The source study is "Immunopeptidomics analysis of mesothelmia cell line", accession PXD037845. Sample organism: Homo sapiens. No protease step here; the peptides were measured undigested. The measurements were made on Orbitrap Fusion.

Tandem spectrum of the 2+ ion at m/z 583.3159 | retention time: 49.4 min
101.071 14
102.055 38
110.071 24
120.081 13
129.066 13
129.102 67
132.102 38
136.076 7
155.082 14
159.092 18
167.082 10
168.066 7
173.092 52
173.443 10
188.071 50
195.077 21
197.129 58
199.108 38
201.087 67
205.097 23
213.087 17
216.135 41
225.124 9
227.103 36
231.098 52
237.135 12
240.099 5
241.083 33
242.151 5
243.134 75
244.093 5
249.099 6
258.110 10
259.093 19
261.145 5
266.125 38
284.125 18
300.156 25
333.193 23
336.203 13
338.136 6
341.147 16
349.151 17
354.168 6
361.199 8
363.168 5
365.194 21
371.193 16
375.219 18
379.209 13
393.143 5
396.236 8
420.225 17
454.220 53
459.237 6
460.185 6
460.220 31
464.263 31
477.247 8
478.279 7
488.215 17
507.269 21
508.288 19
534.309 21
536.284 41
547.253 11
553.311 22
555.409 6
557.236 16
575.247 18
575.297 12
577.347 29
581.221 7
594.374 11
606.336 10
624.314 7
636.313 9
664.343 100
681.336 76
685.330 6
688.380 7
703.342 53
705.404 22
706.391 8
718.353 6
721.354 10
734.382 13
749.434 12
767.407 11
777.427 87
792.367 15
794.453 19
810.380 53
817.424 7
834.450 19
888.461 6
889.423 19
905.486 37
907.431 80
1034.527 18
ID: AEVVHQLQEI
ID confidence: high, 99%
Next best: none
Molecular formula: C51H84N14O17 | Explained intensity: 35% | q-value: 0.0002 | From protein: Cyclin-G-associated kinase (GAK, O14976) | Location: 307-316 | Protein's organism: Homo sapiens | Residues the ladder does not order: A1-E2
What each peak is: y1 132.102, y2 261.145, y6 767.407, b2 201.087, b3 300.156, b5 536.284, b6 664.343, b7 777.427, b8 905.486, b9 1034.527, y2-H2O 243.134, y3-H2O 371.193, b8-NH3 888.461, a2 173.092, a5 508.288, a7 749.434, internal VVH 336.203, internal VHQ 365.194, internal HQL 379.209, internal VVHQ 464.263, internal VHQL 478.279, internal HQLQ 507.269, imm. Q 101.071, imm. E 102.055, imm. H 110.071